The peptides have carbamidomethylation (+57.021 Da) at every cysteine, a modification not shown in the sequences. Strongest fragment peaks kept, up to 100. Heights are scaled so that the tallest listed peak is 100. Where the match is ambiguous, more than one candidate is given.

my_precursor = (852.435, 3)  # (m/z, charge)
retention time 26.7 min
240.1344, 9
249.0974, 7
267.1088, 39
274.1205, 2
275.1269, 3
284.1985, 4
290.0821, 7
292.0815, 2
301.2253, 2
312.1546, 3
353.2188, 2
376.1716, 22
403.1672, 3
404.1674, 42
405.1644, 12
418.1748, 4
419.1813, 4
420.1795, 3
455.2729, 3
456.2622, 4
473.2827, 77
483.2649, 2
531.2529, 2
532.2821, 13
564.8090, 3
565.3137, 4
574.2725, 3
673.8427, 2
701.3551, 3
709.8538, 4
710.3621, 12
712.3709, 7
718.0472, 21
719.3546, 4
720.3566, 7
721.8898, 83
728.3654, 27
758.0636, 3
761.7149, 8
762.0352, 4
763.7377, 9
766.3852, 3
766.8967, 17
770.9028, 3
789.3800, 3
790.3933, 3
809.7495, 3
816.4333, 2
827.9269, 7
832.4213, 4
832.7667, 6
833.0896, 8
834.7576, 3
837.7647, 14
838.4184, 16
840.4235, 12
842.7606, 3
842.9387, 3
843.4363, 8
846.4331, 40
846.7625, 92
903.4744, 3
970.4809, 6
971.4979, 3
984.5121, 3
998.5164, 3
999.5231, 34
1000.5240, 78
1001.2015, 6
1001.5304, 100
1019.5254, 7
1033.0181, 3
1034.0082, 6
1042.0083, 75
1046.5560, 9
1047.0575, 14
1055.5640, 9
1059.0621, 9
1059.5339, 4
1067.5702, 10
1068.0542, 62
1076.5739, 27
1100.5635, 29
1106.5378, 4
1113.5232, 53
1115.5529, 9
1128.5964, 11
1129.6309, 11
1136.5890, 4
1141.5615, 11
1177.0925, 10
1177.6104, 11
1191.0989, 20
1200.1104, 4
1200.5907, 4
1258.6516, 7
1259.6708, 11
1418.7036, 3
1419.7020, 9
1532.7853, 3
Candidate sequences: {"[Acetyl]-SHHPPFRPDSVRPGGTVTDQAVR": "90%"}
Modifications: acetylation on the N-terminus | Chemical formula: C110H171N37O34 | Share of listed intensity explained: 56% | Cleavages seen: 8 of 22 | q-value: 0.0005 | Protein: Acetate--CoA ligase (acs, Q0RDF8) | Position in protein: 2-24 | Species: Frankia alni
Marked peaks:
473.2827  y4
1100.5635  y11
721.8898  y14^2+
827.9269  y16^2+
1076.5739  y20^2+
718.0472  y20^3+
763.7377  y21^3+
267.1088  b2
404.1674  b3
1113.5232  b9
728.3654  b12^2+
1042.0083  b19^2+
1141.5615  b21^2+
1191.0989  b22^2+
455.2729  y4-18
1019.5254  y19-17^2+
1067.5702  y20-18^2+
1068.0542  y20-17^2+
1136.5890  y21-17^2+
249.0974  b2-18
719.3546  b12-18^2+
376.1716  a3
846.4331  p-18^3+
846.7625  p-17^3+
275.1269  int HH
710.3621  int PPFRPD

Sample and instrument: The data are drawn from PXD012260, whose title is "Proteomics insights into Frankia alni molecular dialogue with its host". Origin (species): Frankia alni ACN14a. Experimental condition: strain: ACN14a. Enzyme used for proteolysis: trypsin. Instrument used: Q Exactive.